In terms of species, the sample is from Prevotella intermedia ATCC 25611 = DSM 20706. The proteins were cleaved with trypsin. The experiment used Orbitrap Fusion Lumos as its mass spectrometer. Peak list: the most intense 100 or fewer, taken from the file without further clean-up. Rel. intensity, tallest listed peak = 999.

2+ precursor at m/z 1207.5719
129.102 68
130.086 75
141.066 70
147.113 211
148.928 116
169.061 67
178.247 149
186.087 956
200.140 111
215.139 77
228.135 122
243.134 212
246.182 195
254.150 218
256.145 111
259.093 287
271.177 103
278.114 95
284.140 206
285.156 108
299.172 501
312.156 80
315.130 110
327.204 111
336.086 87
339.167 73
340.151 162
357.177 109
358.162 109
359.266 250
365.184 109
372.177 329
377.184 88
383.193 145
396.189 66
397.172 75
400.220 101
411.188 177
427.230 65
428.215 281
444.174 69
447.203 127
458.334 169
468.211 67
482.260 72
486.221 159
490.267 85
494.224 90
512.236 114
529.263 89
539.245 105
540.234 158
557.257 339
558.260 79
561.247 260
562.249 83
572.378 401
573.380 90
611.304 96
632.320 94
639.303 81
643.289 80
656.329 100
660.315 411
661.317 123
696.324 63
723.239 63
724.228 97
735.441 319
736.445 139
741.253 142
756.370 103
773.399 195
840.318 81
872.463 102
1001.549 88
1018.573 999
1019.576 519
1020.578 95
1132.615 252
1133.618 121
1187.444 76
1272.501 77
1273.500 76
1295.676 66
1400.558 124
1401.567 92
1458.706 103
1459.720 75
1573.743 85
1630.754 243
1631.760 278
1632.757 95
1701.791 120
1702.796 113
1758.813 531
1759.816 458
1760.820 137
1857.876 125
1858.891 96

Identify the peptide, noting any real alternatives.
ANIEEVGAGDM(+31.99)YNPWYNVLVK (fairly confident, 90%)

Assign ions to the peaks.
1018.573 y8, 186.087 b2, 1758.813 y15, 1019.576 y8 iso1, 299.172 b3, 1759.816 y15 iso1, 660.315 internal PWYNV, 572.378 y5, 557.257 b5, 372.177 internal IEE, 735.441 y6, 259.093 internal EE, 428.215 b4, 1631.760 y13 iso1, 561.247 internal YNPW, 1132.615 y9, 359.266 y3, 1630.754 y13, 243.134 internal IE, 147.113 y1, 284.140 internal PW, 773.399 internal PWYNVL, 246.182 y2, 411.188 b4-NH3, 458.334 y4, 340.151 internal EEV-H2O, 486.221 internal NIEE, 540.234 b5-NH3, 736.445 y6 iso1, 1760.820 y15 iso2, 447.203 internal PWY, 1857.876 y16, 661.317 internal PWYNV iso1, 228.135 internal NI, 1133.618 y9 iso1, 1701.791 y14, 1702.796 y14 iso1, 200.140 internal NI-CO, 327.204 internal NVL, 256.145 internal PW-CO, 357.177 internal NIE, 358.162 internal EEV, 285.156 internal VGAG, 539.245 b5-H2O, 271.177 a3, 1458.706 y11, 400.220 a4, 656.329 b6, 1858.891 y16 iso1, 1020.578 y8 iso2, 278.114 internal YN, 1632.757 y13 iso2, 573.380 y5 iso1, 529.263 a5, 1001.549 y8-NH3, 377.184 internal YNV, 336.086 internal GDM(+31.99), 1573.743 y12, 490.267 internal YNVL, 562.249 internal YNPW iso1, 639.303 b6-NH3, 558.260 b5 iso1, 215.139 internal IE-CO, 1459.720 y11 iso1, 130.086 y1-NH3, 339.167 internal NIE-H2O, 129.102 y1-H2O, 169.061 b2-NH3, 1295.676 y10, 696.324 b7-NH3